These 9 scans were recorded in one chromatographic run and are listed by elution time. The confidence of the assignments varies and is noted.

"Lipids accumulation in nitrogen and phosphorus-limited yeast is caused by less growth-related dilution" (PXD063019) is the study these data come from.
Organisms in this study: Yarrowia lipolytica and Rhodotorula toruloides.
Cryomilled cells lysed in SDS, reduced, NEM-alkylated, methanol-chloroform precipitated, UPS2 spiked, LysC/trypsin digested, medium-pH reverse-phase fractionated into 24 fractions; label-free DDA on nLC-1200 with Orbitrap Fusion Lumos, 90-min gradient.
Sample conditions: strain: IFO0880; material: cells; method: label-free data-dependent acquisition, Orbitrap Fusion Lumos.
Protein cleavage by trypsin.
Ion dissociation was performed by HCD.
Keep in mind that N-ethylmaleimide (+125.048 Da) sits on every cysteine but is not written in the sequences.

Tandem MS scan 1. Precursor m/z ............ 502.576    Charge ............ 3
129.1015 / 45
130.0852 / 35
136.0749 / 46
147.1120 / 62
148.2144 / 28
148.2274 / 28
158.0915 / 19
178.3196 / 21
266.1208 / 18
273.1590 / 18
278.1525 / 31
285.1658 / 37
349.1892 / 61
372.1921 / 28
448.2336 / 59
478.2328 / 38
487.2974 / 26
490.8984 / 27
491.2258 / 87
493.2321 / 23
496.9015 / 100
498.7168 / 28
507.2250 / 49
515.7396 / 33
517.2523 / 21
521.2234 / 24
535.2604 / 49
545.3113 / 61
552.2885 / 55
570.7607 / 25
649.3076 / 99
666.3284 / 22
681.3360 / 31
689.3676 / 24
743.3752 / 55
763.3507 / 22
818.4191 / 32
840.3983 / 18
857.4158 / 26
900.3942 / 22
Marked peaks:
mz,ion
147.1120,y1 +K
278.1525,y2 +M
349.1892,y3 +A
545.3113,y5 +PV
273.1590,y5++
743.3752,y7 +DT[-18.0106]
372.1921,y7++
857.4158,y8 +N
285.1658,b2 +RQ
448.2336,b3 +Y
535.2604,b4 +S
649.3076,b5 +N
763.3507,b6 +N
129.1015,y1-H2O
130.0852,y1-NH3
840.3983,y8-NH3
517.2523,b4-H2O
521.2234,b9-NH3++
570.7607,b10-NH3++
496.9015,p-NH3+++
136.0749,Y immonium
Sequences that fit:
- RQYSNNDT[-18.0106]PVAMK: 50%
- RQYSNND[-18.0106]TPVAMK: 40%
Too few site-determining ions to place the modification firmly.

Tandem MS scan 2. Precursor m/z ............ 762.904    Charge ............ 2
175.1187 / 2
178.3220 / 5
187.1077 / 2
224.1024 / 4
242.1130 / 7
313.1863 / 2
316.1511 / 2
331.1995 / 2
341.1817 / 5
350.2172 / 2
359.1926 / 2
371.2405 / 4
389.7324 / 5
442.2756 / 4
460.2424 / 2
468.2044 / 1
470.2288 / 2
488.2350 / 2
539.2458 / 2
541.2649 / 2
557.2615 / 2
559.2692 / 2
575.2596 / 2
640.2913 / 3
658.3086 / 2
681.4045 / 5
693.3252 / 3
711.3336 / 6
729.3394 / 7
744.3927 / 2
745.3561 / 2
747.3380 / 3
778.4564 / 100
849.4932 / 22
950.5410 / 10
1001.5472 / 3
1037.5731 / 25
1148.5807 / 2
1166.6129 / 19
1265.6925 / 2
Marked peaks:
mz,ion
175.1187,y1 +R
371.2405,y3 +PV
442.2756,y4 +A
681.4045,y7 +PAA
778.4564,y8 +P
389.7324,y8++
849.4932,y9 +A
950.5410,y10 +T
1037.5731,y11 +S
1166.6129,y12 +E
1265.6925,y13 +V
359.1926,b4
488.2350,b5 +E
242.1130,b3-H2O
341.1817,b4-H2O
470.2288,b5-H2O
557.2615,b6-H2O
658.3086,b7-H2O
729.3394,b8-H2O
331.1995,a4
460.2424,a5
187.1077,int(SV)
316.1511,int(SVE)
Sequences that fit:
- ATSVESTAPPAAAPVR: 99%
Modified residues: none; Monoisotopic mass: 1523.7944 Da; Explained intensity: 84%; Specificity: one end was not made by the enzyme

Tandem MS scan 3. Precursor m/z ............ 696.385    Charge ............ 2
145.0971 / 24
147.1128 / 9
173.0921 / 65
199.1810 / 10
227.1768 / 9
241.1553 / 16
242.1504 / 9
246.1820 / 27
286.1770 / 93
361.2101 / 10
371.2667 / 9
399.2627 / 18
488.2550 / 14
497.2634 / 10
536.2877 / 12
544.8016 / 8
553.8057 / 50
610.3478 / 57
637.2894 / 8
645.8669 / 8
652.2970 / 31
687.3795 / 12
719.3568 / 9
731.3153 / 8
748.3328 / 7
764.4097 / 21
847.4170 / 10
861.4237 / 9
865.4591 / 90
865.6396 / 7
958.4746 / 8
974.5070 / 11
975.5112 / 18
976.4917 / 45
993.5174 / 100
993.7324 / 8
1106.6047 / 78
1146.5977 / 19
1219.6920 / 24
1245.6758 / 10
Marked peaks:
mz,ion
147.1128,y1 +K
246.1820,y2 +V
361.2101,y3 +D
764.4097,y6 +H[+15.9949]LH
865.4591,y7 +T
993.5174,y8 +Q
497.2634,y8++
1106.6047,y9 +L
553.8057,y9++
1219.6920,y10 +L
610.3478,y10++
645.8669,y11++ +A
173.0921,b2 +TA
286.1770,b3 +L
399.2627,b4 +L
1146.5977,b10
1245.6758,b11 +V
975.5112,y8-H2O
976.4917,y8-NH3
488.2550,y8-H2O++
544.8016,y9-H2O++
145.0971,a2
371.2667,a4
687.3795,p-H2O++
199.1810,int(LL-CO)
227.1768,int(LL)
242.1504,int(LQ)
Sequences that fit:
- TALLQTH[+15.9949]LHDVK: 40%
- TALLQTHLH[+15.9949]DVK: 35%
Too few site-determining ions to place the modification firmly.

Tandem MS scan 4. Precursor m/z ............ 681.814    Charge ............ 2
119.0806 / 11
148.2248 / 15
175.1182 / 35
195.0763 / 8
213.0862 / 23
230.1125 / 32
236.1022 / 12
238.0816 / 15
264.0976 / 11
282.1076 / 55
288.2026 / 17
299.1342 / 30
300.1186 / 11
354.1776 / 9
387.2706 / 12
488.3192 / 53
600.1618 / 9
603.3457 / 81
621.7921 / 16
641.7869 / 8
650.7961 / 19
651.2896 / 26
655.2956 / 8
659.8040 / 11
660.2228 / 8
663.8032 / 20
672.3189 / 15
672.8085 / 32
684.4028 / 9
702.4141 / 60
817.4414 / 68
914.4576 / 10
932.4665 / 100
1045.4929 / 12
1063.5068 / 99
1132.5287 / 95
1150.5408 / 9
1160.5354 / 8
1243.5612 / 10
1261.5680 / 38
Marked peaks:
mz,ion
175.1182,y1 +R
288.2026,y2 +L
387.2706,y3 +V
488.3192,y4 +T
603.3457,y5 +D
702.4141,y6 +V
817.4414,y7 +D
932.4665,y8 +D
1063.5068,y9 +M
1150.5408,y10 +S
1261.5680,y11 +Q[-17.0265]
213.0862,b2 +TQ[-17.0265]
300.1186,b3 +S
684.4028,y6-H2O
914.4576,y8-H2O
1045.4929,y9-H2O
1132.5287,y10-H2O
1243.5612,y11-H2O
195.0763,b2-H2O
282.1076,b3-H2O
672.8085,p-H2O++
Sequences that fit:
- TQ[-17.0265]SMDDVDTVLR: 75%

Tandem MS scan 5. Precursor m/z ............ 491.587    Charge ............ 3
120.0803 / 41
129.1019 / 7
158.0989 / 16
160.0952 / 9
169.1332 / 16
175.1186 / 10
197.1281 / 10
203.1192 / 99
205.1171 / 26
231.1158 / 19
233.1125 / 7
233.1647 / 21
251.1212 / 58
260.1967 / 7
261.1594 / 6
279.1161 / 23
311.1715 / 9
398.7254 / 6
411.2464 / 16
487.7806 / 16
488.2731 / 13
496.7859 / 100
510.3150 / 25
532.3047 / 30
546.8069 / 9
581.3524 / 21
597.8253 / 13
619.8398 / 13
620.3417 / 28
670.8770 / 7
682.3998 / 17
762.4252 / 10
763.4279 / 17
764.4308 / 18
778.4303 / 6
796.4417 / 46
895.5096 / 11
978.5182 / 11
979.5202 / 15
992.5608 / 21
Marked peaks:
mz,ion
175.1186,y1 +R
411.2464,y3 +VH
510.3150,y4 +V
581.3524,y5 +A
682.3998,y6 +T
796.4417,y7 +N
398.7254,y7++
895.5096,y8 +V
992.5608,y9 +P
496.7859,y9++
532.3047,y10++ +A
597.8253,y11++ +M
279.1161,b2 +FM
778.4303,y7-H2O
487.7806,y9-H2O++
488.2731,y9-NH3++
251.1212,a2
169.1332,int(PV-CO)
197.1281,int(PV)
311.1715,int(PVN)
120.0803,F immonium
Sequences that fit:
- FMMAPVNTAVVHR: 99%
Modified residues: none; Monoisotopic mass: 1471.7428 Da; Explained intensity: 60%; Specificity: one end was not made by the enzyme

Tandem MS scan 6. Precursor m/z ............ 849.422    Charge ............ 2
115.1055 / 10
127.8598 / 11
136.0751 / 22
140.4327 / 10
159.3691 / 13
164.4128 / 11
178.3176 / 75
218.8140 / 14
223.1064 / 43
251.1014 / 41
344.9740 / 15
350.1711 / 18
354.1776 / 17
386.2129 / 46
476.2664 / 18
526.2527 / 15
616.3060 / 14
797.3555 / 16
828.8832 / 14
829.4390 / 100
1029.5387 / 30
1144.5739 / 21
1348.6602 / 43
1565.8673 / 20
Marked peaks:
mz,ion
476.2664,y4
829.4390,y7 +PQQ
1029.5387,y9 +SL
1144.5739,y10 +D
1348.6602,y12 +GF
251.1014,b2 +SY
350.1711,b3 +V
223.1064,a2
136.0751,Y immonium
Sequences that fit:
- SYVGFDSLPQQIESK: 90%
Modified residues: none; Monoisotopic mass: 1696.8308 Da; Explained intensity: 53%; Specificity: one end was not made by the enzyme

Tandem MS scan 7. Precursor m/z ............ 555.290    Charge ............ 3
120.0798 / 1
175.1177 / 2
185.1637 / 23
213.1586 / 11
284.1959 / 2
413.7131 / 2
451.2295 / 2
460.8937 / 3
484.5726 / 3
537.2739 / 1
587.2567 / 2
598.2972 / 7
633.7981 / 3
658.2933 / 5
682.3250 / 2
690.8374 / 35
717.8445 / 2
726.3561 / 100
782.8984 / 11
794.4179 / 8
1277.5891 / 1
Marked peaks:
mz,ion
175.1177,y1 +R
451.2295,y3 +FE
598.2972,y4 +F
794.4179,y6 +PV
690.8374,y10++
460.8937,y10+++
726.3561,y11++ +A
484.5726,y11+++
782.8984,y12++ +I
213.1586,b2 +VI
284.1959,b3 +A
633.7981,y9-NH3++
682.3250,y10-NH3++
717.8445,y11-NH3++
185.1637,a2
587.2567,int(PW[+31.9898]RD)
120.0798,F immonium
Sequences that fit:
- VIAPW[+31.9898]RDPVFFER: 85%
Modified residues: dioxidation on W5; Monoisotopic mass: 1662.8518 Da; Explained intensity: 96%

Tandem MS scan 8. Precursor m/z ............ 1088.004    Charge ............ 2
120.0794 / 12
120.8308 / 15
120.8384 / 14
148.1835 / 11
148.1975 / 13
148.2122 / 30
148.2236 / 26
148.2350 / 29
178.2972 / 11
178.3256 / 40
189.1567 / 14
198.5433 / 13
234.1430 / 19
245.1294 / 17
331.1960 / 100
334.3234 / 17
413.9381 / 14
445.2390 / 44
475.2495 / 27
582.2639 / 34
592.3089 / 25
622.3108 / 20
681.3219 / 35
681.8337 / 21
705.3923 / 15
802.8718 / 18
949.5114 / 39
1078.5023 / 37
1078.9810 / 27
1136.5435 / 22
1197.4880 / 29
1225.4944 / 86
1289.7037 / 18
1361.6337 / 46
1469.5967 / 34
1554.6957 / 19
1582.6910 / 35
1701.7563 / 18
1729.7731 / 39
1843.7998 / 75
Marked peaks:
mz,ion
234.1430,y2 +SK
331.1960,y3 +P
445.2390,y4 +N
592.3089,y5 +F
705.3923,y6 +L
949.5114,y8 +PF
582.2639,b4
1225.4944,b9
1469.5967,b11 +PF
1582.6910,b12 +L
1729.7731,b13 +F
1843.7998,b14 +N
1197.4880,a9
1554.6957,a12
1701.7563,a13
1078.5023,p-H2O++
1078.9810,p-NH3++
245.1294,int(PF)
120.0794,F immonium
Sequences that fit:
- RYFDECSQAPFLFNPSK selected as M+1: 90%
Modified residues: only the fixed ones; Monoisotopic mass: 2172.9939 Da; Explained intensity: 61%

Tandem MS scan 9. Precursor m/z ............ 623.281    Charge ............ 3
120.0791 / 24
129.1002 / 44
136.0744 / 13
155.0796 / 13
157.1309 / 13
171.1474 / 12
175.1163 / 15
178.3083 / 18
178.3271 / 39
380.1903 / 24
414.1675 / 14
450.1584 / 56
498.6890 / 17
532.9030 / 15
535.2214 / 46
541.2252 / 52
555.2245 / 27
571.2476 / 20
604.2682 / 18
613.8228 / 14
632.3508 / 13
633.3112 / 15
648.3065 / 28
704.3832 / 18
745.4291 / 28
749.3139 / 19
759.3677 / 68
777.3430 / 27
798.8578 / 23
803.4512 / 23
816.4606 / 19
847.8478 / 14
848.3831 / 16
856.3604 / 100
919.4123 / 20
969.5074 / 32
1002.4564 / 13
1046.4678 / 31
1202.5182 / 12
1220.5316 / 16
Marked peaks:
mz,ion
175.1163,y1 +R
759.3677,y6
380.1903,y6++
969.5074,y8 +PI
749.3139,y12++
798.8578,y13++ +V
532.9030,y13+++
856.3604,y14++ +D
571.2476,y14+++
604.2682,y15+++ +V
847.8478,y14-NH3++
129.1002,a2
120.0791,F immonium
Sequences that fit:
- GVDVNNFDPIPLDQMR plus a calcium ion in place of two protons (+37.947 Da), site not determined: 40%